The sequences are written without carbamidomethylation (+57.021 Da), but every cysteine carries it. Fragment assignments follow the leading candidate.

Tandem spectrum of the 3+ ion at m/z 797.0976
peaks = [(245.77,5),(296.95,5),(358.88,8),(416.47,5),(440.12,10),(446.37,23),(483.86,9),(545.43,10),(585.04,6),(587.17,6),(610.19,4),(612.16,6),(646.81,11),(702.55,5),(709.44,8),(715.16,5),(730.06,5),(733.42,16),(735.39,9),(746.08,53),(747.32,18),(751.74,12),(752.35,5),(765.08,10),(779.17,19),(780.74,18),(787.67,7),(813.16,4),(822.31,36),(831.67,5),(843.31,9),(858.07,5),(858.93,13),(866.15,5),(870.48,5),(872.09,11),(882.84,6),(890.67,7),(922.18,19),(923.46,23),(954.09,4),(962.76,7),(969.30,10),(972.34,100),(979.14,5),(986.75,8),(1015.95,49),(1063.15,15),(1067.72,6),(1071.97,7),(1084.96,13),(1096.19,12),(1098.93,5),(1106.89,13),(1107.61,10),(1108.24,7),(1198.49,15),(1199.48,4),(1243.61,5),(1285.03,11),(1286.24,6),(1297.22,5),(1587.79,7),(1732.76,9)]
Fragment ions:
358.88,y3
446.37,y4
545.43,y5
709.44,y13++
822.31,y15++
872.09,y16++
746.08,b6
843.31,b7
752.35,b13++
923.46,b16++
1015.95,b18++
1108.24,b20++
765.08,y14-H2O++
1098.93,b20-H2O++
972.34,b8 or b17++
Rank 1: LFEQEVPEIFDGVVEIVSIAR
Probability correct: 90%
Lower-ranked matches: none in contention
PTMs: none
Elemental formula: C110H173N25O34
Explained intensity: 46%
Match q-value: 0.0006
Protein match: Transcription termination/antitermination protein NusA (nusA, A0A2T5IK92)
Protein positions: 207-227
Organism: Trichococcus patagoniensis
Neutral mass: 2388.271 Da
Order not fixed by the main ion series: L1-E5, I9-V13, V14-I16, I19-A20

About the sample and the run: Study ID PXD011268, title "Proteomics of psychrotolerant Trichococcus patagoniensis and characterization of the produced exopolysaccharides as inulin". Sample organism: Trichococcus patagoniensis. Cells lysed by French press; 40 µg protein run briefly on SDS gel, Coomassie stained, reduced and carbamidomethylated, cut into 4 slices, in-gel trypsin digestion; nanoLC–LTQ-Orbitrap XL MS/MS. Sample conditions: strain: DSM 18806T; material: cells; treatment: growth at 0 °C; extract: French press lysate, in-gel tryptic digest; fraction: gel slice c. The proteins had been digested by trypsin. Fragmentation: CID. Fragments were measured at unit resolution, so match them within 0.5 m/z.